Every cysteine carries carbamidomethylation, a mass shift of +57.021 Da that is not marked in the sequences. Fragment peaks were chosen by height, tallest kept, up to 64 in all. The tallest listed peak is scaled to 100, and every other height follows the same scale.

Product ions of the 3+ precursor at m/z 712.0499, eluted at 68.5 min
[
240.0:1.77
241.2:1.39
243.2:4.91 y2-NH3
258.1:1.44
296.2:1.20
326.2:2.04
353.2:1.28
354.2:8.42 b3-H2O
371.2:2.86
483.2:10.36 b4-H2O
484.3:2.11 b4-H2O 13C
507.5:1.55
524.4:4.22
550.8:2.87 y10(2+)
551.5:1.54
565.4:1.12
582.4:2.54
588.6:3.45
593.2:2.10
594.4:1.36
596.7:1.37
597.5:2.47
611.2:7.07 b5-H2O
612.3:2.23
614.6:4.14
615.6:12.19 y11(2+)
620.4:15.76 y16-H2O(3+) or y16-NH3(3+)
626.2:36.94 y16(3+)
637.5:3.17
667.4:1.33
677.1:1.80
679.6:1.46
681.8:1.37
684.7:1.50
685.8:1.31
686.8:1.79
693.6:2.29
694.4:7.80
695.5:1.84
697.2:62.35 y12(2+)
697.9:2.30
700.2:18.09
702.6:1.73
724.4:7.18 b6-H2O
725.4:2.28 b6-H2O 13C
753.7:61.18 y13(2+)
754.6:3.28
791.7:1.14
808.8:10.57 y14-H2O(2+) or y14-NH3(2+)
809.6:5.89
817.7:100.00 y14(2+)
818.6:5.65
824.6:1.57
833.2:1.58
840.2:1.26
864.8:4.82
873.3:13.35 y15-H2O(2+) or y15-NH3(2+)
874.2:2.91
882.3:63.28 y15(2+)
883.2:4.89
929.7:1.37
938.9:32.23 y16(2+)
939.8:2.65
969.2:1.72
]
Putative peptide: EELEQLYESLSQVLGRLK
Assignment confidence: 0.99
Other candidates: none found
Modifications: none
Formula: C94H156N24O32
Monoisotopic mass: 2133.1317 Da
Measured neutral mass: 2133.128 Da

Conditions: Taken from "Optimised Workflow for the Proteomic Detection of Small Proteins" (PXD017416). Sample source (organism): Bacillus subtilis subsp. subtilis str. 168. Experimental condition: strain: 168 trp+; material: cells (intracellular proteins); extract: Lys-C digest; method: LTQ Orbitrap Elite, CID. Dissociation method: CID. Fragment tolerance: 0.5 m/z.